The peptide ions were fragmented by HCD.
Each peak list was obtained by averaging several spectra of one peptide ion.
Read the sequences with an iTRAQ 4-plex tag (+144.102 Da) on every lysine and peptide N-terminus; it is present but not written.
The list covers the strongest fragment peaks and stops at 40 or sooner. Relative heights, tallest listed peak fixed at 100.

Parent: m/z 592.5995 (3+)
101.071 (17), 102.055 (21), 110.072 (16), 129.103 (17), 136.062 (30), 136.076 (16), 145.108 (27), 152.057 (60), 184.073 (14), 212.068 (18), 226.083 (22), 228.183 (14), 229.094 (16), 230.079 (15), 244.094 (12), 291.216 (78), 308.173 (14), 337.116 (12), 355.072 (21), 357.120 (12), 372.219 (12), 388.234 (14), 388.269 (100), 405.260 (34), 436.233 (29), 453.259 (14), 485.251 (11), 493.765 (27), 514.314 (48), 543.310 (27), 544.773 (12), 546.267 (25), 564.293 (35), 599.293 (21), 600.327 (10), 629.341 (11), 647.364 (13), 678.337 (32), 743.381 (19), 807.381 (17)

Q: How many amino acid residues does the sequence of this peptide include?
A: 12 residues long.

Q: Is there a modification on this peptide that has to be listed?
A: Yes. What should be reported: phosphorylation on S10.

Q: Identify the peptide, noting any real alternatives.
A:
* YQQNEQNDGS(+79.97)PK (almost certain)

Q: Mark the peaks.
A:
101.071: imm Q
102.055: imm E
136.076: imm Y
145.108: cleaved tag
226.083: int NE-H2O
230.079: int ND
244.094: int NE
291.216: y(1)
308.173: b(1)
388.269: y(2)
436.233: b(2)
514.314: y(4)-H3PO4
564.293: b(3)
629.341: y(5)-H3PO4
678.337: b(4)
743.381: y(6)-H3PO4
807.381: b(5)

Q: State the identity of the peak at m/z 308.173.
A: What appears at m/z 308.173 is b(1), namely the first residue (Y), charge 1+.

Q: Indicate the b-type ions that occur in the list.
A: b1, b2, b3, b4 and b5.

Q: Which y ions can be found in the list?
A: y1 and y2.